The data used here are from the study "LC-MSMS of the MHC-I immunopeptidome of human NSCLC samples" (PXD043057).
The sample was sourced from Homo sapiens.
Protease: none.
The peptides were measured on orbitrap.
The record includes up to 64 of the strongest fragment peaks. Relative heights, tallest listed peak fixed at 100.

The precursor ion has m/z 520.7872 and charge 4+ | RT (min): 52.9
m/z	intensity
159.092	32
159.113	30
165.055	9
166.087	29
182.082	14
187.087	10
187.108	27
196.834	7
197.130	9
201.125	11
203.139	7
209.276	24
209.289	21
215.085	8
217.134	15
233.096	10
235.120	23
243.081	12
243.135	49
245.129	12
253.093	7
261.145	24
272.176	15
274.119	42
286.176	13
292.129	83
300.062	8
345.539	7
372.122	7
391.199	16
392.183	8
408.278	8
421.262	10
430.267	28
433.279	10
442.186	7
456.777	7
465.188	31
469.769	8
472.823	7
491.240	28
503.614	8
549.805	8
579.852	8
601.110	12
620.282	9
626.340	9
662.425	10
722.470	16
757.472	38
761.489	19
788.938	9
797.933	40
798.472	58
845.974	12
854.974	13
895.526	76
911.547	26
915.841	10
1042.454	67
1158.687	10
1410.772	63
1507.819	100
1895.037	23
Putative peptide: VSWLSPHDPNSVVTKSAKK
Estimated confidence: 0.90
Alternatives: none in contention
Elemental formula: C93H150N26O28
Mass error: +4.0 ppm
Bonds covered: 8 of 18
Taxon: Homo sapiens
Fragment matches:
159.092: imm(W)
159.113: a2
187.108: b2
286.176: SVV internal
433.279: y4
579.852: y11^2+
662.425: y6
761.489: y7
797.933: y15^2+
1158.687: y11
1410.772: y13
1507.819: y14